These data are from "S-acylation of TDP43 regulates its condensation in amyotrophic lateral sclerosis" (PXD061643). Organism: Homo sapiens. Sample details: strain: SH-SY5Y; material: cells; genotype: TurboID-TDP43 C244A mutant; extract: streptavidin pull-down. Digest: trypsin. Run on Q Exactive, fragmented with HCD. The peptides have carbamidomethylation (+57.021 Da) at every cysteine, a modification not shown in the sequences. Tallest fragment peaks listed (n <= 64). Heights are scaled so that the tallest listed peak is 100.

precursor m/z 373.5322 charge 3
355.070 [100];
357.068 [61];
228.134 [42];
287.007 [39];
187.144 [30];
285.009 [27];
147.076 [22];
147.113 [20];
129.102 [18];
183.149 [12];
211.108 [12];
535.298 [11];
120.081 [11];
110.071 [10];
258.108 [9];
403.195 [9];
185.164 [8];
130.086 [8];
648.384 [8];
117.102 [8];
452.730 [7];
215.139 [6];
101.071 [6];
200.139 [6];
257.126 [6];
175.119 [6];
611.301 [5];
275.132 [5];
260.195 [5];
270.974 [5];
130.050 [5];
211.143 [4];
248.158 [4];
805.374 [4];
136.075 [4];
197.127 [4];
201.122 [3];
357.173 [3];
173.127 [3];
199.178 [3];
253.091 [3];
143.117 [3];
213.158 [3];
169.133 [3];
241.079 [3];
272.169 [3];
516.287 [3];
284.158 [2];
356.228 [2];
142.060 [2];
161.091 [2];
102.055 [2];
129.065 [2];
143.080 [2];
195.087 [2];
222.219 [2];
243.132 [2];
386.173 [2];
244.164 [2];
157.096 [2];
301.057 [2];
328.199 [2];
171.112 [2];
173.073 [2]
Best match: TLVGHDTFTK
Estimated confidence: 75%
Next best: none in contention
Observed mass: 1117.575 Da
Fragment ions: {"imm H": 110.071, "imm F": 120.081, "y1-H2O": 129.102, "y1-NH3": 130.086, "y1": 147.113, "a2": 187.144, "b2-H2O": 197.127, "b2": 215.139, "y2": 248.158, "y7 2+": 403.195, "y8 2+": 452.730, "y5": 611.301, "y7": 805.374}